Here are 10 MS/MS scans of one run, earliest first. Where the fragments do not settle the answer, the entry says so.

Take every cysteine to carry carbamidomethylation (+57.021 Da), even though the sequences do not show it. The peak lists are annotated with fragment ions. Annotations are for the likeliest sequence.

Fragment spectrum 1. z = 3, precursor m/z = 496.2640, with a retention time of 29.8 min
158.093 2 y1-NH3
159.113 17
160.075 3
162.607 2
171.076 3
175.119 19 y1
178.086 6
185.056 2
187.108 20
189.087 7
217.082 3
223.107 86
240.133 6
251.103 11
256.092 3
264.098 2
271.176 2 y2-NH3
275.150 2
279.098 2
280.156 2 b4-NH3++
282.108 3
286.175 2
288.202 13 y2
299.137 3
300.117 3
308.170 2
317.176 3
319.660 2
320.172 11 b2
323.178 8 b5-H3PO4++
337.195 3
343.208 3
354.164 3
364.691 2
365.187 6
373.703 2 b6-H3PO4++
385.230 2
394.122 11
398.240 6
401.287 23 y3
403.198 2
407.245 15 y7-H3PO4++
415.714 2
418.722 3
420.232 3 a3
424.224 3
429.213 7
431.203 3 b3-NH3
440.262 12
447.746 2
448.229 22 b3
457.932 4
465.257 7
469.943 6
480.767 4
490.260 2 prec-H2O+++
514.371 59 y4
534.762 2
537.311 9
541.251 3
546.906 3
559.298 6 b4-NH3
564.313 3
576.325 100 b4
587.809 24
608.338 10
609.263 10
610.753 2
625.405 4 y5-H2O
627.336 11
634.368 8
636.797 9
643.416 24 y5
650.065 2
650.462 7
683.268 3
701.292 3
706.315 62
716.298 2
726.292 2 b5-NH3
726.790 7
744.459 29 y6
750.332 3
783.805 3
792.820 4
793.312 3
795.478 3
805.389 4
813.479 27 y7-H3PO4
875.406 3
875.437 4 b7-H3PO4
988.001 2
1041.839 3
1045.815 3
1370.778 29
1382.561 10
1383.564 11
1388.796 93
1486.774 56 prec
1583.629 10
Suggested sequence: RYQKS[+79.9663]TELLIR - very high, 99%
Precursor error: -0.2 ppm
Cleavages seen: 9 of 10
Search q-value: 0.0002

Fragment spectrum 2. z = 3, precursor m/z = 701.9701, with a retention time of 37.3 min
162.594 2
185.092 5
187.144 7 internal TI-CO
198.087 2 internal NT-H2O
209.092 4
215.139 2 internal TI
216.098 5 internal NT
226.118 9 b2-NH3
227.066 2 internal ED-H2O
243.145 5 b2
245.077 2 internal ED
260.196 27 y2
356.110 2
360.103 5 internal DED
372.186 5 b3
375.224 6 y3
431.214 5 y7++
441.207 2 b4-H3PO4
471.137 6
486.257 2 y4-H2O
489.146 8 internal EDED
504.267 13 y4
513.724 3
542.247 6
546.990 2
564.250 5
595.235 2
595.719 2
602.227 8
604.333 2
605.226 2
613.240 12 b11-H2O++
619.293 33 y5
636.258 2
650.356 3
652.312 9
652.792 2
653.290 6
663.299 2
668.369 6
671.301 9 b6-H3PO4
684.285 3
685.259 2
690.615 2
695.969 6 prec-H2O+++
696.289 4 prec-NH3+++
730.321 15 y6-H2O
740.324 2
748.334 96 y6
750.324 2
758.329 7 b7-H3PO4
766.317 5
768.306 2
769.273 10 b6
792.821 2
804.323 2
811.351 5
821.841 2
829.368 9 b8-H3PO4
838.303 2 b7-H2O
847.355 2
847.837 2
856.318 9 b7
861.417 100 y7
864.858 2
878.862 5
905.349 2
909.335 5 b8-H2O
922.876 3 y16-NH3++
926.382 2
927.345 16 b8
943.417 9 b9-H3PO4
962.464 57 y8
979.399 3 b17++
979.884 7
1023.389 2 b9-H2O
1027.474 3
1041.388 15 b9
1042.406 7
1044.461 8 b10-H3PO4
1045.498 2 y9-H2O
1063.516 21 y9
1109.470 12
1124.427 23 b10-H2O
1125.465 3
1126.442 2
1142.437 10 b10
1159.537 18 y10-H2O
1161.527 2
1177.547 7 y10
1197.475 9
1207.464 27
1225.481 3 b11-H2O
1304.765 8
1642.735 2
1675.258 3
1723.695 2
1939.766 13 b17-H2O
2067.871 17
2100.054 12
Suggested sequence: NKES[+79.9663]TESANTTIEDEDIK - low, 45%; or NKES[+79.9663]TESANTTIEDEDLK - low, 45%; or NKEST[+79.9663]ESANTTIEDEDIK - very low, 10%

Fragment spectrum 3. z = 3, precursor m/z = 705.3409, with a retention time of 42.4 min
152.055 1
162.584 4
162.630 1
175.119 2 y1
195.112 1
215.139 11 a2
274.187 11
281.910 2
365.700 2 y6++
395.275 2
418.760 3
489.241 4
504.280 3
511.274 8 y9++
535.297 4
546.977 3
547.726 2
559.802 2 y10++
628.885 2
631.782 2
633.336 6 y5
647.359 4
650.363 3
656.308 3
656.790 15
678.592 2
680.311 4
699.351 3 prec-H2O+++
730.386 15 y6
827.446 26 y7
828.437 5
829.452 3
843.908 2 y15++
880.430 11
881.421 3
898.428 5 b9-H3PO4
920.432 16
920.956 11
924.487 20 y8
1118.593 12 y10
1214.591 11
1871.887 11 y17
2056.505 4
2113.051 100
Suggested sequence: EIGQGSRST[+79.9663]PPPPPPPTYR - low, 55%; or EIGQGSRS[+79.9663]TPPPPPPPTYR - very low, 20%; or EIGQGS[+79.9663]RSTPPPPPPPTYR - very low, 20%
Source protein: SH3-containing GRB2-like protein 3-interacting protein 1 isoform X1 (sgip1a, A0A6P6PIR6)

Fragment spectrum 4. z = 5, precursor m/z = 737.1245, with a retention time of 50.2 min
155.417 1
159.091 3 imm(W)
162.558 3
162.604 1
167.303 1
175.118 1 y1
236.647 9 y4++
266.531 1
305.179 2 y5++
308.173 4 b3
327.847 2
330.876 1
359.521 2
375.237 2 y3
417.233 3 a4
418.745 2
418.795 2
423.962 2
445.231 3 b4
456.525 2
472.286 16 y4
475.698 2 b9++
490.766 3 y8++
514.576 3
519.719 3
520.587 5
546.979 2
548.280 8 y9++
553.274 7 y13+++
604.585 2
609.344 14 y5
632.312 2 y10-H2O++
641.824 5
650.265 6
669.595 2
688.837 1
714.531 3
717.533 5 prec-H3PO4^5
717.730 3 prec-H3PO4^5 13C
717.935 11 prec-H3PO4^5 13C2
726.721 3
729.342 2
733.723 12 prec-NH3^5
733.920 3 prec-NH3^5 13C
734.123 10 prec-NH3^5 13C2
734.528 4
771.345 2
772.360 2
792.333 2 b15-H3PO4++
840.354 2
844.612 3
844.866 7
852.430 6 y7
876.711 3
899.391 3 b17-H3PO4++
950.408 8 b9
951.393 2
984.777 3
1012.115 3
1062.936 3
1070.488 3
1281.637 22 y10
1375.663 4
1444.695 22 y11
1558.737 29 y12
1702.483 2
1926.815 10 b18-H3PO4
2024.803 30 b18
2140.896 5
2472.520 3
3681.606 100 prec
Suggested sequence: IGHHSTSDDSSAYRS[+79.9663]VDEVNYWDKQDHPISR - very low, 35%; or IGHHSTSDDS[+79.9663]SAYRSVDEVNYWDKQDHPISR - very low, 30%; or IGHHSTSDDSS[+79.9663]AYRSVDEVNYWDKQDHPISR - very low, 25%

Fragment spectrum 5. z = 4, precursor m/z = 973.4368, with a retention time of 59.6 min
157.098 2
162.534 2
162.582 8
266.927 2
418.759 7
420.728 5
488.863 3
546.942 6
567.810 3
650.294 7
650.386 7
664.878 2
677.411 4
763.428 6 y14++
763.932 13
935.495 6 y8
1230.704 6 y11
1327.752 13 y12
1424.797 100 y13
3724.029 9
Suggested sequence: S[+79.9663]PEPSSPVKAVDDDEDEDDEETPPPVVAPRPEHTK - very low, 25%; or SPEPSS[+79.9663]PVKAVDDDEDEDDEETPPPVVAPRPEHTK - very low, 25%; or SPEPS[+79.9663]SPVKAVDDDEDEDDEETPPPVVAPRPEHTK - very low, 5%

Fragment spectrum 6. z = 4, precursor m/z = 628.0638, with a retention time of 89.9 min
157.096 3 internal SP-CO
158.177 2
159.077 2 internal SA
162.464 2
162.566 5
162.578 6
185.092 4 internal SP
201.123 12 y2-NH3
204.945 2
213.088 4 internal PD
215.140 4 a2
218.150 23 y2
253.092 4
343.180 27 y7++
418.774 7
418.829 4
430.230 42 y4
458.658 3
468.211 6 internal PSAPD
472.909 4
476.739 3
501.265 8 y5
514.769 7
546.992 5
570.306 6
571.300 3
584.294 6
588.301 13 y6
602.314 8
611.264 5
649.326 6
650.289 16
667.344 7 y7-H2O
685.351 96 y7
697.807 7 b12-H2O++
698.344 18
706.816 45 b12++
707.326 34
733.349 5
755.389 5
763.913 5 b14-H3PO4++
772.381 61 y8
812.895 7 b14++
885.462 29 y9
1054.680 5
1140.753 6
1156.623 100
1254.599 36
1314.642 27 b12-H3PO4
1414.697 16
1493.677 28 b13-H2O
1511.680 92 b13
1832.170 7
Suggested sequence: ELDKRAS[+79.9663]GQAFEVILSPSAPDAK - high, 90%
Precursor error: -0.0 ppm
Cleavages seen: 9 of 22
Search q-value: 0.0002
Source protein: Stathmin (LOC113116145, A0A6P6R2A7)

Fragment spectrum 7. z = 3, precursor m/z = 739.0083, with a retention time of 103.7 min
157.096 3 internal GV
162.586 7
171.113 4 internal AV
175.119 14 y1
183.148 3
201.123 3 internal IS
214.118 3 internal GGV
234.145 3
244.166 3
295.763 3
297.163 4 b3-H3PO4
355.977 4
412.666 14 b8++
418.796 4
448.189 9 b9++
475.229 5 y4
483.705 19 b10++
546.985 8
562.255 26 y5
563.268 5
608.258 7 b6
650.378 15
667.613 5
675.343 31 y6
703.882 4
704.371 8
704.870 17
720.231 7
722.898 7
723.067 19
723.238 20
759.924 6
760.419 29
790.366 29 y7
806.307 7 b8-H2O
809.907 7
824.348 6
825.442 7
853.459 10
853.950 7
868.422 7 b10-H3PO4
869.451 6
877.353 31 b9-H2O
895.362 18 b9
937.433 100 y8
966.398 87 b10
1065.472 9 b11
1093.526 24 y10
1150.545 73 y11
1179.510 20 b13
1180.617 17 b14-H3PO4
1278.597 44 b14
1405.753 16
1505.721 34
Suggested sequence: RGT[+79.9663]GGVDTAAVGGVFDISNADR - very high, 98%
Precursor error: -1.6 ppm
Cleavages seen: 13 of 21
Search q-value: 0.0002

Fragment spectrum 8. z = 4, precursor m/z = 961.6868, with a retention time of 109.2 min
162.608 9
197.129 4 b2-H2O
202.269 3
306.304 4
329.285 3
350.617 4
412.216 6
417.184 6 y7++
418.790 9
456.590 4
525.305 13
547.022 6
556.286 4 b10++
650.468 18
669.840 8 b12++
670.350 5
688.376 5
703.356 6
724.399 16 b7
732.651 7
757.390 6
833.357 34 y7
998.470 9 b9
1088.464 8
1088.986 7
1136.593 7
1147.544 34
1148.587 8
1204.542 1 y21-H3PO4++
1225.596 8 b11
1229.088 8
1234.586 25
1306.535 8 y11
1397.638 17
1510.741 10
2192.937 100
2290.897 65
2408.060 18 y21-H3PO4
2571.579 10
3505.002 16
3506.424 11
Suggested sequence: TLTHSAICNLNITLPVYS[+79.9663]KESDSEQEPDEETSR - very low, 25%; or TLTHSAICNLNITLPVYSKES[+79.9663]DSEQEPDEETSR - very low, 20%; or TLTHSAICNLNIT[+79.9663]LPVYSKESDSEQEPDEETSR - very low, 10%

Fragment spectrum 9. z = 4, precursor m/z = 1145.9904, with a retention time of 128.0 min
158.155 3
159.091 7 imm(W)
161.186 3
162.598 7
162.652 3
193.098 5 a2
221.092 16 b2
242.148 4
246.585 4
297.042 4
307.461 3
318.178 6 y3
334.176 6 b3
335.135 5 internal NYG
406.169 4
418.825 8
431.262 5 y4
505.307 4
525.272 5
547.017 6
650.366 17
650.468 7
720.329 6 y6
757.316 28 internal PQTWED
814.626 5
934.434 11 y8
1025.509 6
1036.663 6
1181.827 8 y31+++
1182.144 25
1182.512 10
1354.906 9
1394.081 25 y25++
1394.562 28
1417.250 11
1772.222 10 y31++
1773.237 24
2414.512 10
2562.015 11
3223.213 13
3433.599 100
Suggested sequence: GYIWNYGAIPQTWEDPGHKDNDTGCCGDNDPIDVCEIGNK - low, 60%

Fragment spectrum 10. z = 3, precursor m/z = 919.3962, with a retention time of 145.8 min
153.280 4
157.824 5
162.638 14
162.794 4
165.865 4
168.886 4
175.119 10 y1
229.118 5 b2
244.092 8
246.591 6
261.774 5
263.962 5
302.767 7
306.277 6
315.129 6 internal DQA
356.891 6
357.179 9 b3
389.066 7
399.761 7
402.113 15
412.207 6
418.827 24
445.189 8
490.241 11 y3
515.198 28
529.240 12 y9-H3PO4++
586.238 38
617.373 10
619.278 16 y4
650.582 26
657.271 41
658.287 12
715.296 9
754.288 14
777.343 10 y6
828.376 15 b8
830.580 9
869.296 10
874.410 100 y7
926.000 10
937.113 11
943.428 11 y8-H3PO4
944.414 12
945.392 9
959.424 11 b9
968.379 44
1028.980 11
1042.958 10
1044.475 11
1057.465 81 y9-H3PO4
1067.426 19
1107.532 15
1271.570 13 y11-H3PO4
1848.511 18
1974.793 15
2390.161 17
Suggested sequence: LDQAAEEAMVSELDVNS[+79.9663]PGTEWER - very high, 99%
Precursor error: -0.6 ppm
Cleavages seen: 9 of 23
Source protein: Clathrin light chain (LOC113105697, A0A6P6PQX9)

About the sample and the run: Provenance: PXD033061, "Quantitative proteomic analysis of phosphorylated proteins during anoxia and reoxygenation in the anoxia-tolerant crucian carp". The sample is from Carassius carassius. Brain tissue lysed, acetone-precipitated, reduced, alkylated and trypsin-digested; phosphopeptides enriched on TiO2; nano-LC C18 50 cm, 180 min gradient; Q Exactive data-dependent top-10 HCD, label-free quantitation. Experimental condition: material: brain; extract: phosphopeptides (TiO2 enrichment). The enzyme used for digestion was trypsin. Analysis was carried out on Q Exactive.